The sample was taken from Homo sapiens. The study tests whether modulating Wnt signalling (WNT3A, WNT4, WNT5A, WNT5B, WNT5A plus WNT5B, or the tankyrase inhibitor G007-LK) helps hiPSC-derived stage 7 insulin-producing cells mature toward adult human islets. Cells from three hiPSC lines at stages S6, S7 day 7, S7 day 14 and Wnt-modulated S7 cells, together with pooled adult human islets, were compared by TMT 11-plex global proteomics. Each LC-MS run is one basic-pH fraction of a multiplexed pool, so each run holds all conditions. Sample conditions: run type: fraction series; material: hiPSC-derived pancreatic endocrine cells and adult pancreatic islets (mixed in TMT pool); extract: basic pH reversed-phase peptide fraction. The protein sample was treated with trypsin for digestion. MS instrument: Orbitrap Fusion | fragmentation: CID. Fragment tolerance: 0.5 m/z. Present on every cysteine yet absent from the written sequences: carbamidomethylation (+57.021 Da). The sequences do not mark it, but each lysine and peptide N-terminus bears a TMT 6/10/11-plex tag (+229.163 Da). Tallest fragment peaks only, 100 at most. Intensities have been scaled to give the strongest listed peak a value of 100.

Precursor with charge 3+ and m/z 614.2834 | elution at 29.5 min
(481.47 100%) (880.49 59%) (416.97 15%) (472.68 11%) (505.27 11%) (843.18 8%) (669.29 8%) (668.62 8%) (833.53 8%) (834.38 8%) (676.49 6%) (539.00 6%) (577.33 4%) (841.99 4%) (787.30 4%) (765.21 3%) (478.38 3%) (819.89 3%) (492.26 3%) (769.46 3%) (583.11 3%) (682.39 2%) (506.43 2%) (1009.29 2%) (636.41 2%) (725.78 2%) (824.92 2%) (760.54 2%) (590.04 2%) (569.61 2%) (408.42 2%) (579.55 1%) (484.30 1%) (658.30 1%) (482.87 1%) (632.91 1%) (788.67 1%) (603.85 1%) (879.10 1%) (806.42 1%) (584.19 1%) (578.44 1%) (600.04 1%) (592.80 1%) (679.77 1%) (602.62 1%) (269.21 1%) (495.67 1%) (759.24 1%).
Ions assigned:
416.97,y7++
472.68,y8-H2O++ or y8-NH3++
478.38,y4
481.47,y8++
505.27,b2 or b6++
539.00,y9++
577.33,y5
578.44,y5 13C
669.29,y11++
676.49,y6
682.39,b9++
765.21,b4
769.46,b11++
880.49,b5
Candidate: CDMEDERVVSSER (very strong)
Modifications: only the fixed ones | Chemical formula: C69[13C]4H122N21[15N]O29S2 | Intensity explained: 73% | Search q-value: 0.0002 | Source protein: Ras-related protein Rab-3A (RAB3A, P20336) | Protein positions: 137-149 | Protein's organism: Homo sapiens | Precursor neutral mass: 1839.828 Da